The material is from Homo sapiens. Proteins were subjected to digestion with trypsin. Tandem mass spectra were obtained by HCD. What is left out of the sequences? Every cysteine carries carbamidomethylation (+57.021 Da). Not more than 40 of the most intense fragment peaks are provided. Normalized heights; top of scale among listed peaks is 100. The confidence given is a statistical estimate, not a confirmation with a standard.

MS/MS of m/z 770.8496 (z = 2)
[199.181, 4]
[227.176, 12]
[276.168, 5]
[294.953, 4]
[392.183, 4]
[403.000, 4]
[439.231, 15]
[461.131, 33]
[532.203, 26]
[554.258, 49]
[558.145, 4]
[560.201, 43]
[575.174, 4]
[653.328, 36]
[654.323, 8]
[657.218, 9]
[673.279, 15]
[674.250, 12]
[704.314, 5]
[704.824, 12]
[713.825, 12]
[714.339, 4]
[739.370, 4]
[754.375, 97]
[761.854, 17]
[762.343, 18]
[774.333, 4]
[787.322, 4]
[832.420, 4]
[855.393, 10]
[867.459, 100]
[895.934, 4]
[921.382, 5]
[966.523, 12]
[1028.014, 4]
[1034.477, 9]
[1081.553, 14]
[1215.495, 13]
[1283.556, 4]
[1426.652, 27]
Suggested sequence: (+43.01)-N(+0.98)WDDVLTVDYTR
Confidence: 99%
Close rivals: -
Mods: carbamylation on the N-terminus and deamidation on N1; Calculated monoisotopic mass: 1539.6842 Da; Error: +0.3 ppm; Explained intensity: 57%; Source protein: Protein flightless-1 homolog (FLII, Q13045); Location: 837-848; Protein's organism: Homo sapiens; Order not shown by the fragments: N1-D3, T11-R12
Fragment matches: 276.168 is y(2), 439.231 is y(3), 554.258 is y(4), 653.328 is y(5), 754.375 is y(6), 867.459 is y(7), 966.523 is y(8), 1081.553 is y(9), 575.174 is b(4), 674.250 is b(5), 787.322 is b(6), 558.145 is b(4)-NH3, 657.218 is b(5)-NH3, 762.343 is precursor-NH3²⁺